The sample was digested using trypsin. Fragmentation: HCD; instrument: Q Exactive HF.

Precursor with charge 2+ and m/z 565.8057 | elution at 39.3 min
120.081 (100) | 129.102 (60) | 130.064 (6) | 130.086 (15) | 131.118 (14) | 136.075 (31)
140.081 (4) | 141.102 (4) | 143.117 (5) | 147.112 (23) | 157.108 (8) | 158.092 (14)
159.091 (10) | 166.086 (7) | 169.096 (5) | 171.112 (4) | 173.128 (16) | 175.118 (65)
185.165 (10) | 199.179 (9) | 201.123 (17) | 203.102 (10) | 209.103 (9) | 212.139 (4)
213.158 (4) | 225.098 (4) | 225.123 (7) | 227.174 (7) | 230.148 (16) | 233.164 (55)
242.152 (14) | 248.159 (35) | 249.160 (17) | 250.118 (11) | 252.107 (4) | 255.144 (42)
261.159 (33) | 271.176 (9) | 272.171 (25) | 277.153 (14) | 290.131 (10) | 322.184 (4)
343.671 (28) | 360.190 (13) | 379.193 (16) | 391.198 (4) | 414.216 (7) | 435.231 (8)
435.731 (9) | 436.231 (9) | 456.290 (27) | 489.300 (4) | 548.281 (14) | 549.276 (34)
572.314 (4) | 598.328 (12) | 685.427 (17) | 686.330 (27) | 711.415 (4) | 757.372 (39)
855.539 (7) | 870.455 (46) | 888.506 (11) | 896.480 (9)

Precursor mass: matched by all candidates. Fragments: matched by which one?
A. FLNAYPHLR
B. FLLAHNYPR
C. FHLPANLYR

FLLAHNYPR, choice B. In terms of matched b and y ions, the counts are 4 for A, 11 for B and 1 for C.

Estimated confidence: 0.99
Annotated peaks: 120.08: immonium F, 136.08: immonium Y, 157.11: y1-H2O+, 158.09: y1-NH3+, 175.12: y1+, 199.18: LL-CO internal, 209.10: AH internal, 227.17: LL internal, 233.16: a2+, 252.11: HN internal, 255.14: y2-NH3+, 261.16: b2+, 272.17: y2+, 322.18: LAH internal, 343.67: y5++, 379.19: y6++, 435.23: y3+, 435.73: y7++, 436.23: LAHN internal, 549.28: y4+, 686.33: y5+, 757.37: y6+, 870.46: y7+